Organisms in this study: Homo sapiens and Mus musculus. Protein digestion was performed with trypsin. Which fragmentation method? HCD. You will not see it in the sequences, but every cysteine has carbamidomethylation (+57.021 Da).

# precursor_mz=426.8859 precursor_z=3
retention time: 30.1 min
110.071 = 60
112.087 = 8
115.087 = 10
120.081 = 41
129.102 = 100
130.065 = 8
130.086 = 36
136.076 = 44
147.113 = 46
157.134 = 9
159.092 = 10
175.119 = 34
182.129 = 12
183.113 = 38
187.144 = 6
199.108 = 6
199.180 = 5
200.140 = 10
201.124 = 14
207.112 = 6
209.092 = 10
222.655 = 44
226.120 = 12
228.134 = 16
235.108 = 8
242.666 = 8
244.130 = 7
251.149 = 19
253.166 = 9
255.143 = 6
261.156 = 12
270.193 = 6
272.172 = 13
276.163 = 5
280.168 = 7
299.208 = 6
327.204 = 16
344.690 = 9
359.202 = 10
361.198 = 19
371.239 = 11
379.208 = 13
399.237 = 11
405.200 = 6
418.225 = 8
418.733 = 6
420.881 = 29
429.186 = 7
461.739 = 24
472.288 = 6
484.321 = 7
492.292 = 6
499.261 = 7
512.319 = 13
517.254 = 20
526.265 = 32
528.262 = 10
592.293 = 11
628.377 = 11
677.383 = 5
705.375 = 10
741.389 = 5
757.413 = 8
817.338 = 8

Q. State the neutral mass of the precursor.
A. By the relation M = (m/z − 1.00728) × 3, M is 1277.636 Da.

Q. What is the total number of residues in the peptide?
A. The peptide is 10 residues long.

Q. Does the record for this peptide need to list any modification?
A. Negative.

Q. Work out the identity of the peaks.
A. 175.12 = y1 +R, 222.66 = y3++ +LR, 280.17 = y4++ +D, 344.69 = y5++ +E, 418.23 = y6++ +F, 461.74 = y7++ +S, 526.27 = y8++ +E, 228.13 = b2 +QV, 517.25 = y8-H2O++, 817.34 = b7-H2O, 200.14 = a2, 420.88 = prec-H2O+++, 112.09 = imm(R-NH3), 120.08 = imm(F)

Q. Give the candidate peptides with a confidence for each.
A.
1. QVESFEDLRR, probability 99%

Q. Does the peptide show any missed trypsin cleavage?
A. The chain stayed uncut after R9, which makes 1.

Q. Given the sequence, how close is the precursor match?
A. From the calculated m/z, 426.8861, an error of -0.4 ppm follows.

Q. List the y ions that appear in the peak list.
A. y1, y3, y4, y5, y6, y7 and y8.

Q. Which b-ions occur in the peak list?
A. b2.